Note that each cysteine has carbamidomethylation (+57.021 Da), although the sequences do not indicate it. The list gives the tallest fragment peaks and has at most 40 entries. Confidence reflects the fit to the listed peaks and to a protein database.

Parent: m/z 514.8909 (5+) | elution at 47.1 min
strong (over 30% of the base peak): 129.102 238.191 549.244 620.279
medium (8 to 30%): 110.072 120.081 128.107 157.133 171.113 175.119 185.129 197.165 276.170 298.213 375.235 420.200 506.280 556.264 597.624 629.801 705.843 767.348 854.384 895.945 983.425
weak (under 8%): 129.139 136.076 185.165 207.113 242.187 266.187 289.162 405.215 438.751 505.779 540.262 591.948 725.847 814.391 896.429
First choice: KIALLLKPDKEIEHQGNHMTVR
P(correct): 90%
Molecular formula: C113H192N34O32S; Calculated mass: 2569.4163 Da; Precursor error: +0.7 ppm; Share of listed intensity explained: 18%; Protein match: Retinol-binding protein 5 (RBP5, P82980); Residues: 32-53; Protein's organism: Homo sapiens; Neutral mass: 2569.418 Da; Residues the ladder does not order: K1-I2, A3-K7, P8-K10, E11-E13, H14-Q15, G16-H18, T20-V21
Peak identities: 110.072 (immonium H); 175.119 (y1); 895.945 (y15²⁺); 375.235 (y3); 506.280 (y4); 597.624 (y15³⁺); 242.187 (b2); 814.391 (y7); 540.262 (y9²⁺); 725.847 (y12²⁺)

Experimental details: The sample was obtained from Homo sapiens. Recorded for this sample: run type: fraction series; material: kidney cortex biopsy, pooled; fraction: gel slice 22. Protein digestion was performed with trypsin. Data were collected on Q Exactive HF.